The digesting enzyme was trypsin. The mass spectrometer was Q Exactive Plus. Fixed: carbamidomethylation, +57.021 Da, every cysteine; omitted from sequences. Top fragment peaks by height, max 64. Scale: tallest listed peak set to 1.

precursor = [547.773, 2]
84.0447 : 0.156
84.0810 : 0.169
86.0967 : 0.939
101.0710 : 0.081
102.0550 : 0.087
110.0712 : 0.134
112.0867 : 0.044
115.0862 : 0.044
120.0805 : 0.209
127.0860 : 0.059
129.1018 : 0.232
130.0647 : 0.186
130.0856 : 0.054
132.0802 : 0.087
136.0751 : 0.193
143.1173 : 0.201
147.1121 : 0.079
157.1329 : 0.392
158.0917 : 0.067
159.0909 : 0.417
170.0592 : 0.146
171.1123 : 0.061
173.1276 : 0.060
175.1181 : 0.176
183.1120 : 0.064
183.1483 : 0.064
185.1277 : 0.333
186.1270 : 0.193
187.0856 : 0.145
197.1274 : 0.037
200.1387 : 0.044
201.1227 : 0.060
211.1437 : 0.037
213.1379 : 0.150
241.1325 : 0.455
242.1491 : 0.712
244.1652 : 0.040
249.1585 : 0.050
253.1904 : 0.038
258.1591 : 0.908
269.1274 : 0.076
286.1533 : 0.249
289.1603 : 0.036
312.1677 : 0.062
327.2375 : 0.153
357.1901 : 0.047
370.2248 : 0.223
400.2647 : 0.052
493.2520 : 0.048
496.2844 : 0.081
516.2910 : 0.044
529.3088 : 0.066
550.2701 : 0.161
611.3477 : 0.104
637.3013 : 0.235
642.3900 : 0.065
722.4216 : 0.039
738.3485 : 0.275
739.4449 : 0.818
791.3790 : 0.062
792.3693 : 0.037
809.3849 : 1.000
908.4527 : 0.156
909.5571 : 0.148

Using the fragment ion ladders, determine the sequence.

For the precursor at m/z 547.773 in charge state 2+, the neutral mass is 1093.531 Da.

y series (read from the C-terminus; start 19.018, water plus a proton):
y1 175.1181: +156.1003 = R
y? 289.1603: +114.0422 = a gap consistent with N, or G + G
y? 493.2520: +204.0917 = a gap (could be F + G, in either order)
y? 550.2701: +57.0181 = G
y? 637.3013: +87.0312 = S
y? 738.3485: +101.0472 = T
y? 809.3849: +71.0364 = A
y? 908.4527: +99.0678 = V
How far from the last y ion to MH+? 186.09 = W

With a proton (1.007) as the starting point, the b ladder from the N-terminus reads:
b2 286.1533: +285.1460 = a gap (could be E + R, or V + W, in either order)
b3 357.1901: +71.0368 = A

Result: WVATSG{204.0917}{114.0422}R, incomplete where a mass is shown.

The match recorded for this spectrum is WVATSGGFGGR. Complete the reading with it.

204.0917 Da is GF, whose residues add up to 204.090.
114.0422 Da is GG, whose residues add up to 114.043.
Whole peptide: calculated 1093.530 Da, measured 1093.531.

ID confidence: 99%
Explained peaks: 112.0867 (imm(R-NH3)) | 120.0805 (imm(F)) | 158.0917 (y(1)-NH3) | 159.0909 (imm(W)) | 175.1181 (y(1)) | 258.1591 (a(2)) | 286.1533 (b(2)) | 289.1603 (y(3)) | 357.1901 (b(3)) | 493.2520 (y(5)) | 550.2701 (y(6)) | 637.3013 (y(7)) | 738.3485 (y(8)) | 791.3790 (y(9)-H2O) | 809.3849 (y(9)) | 908.4527 (y(10))
Apparently also in the isolation window: ALGLPLERPK (2+), giving 147.1121 (y(1)) | 185.1277 (b(2)) | 242.1491 (b(3)) | 244.1652 (y(2)) | 400.2647 (y(3)) | 529.3088 (y(4)) | 642.3900 (y(5)) | 739.4449 (y(6))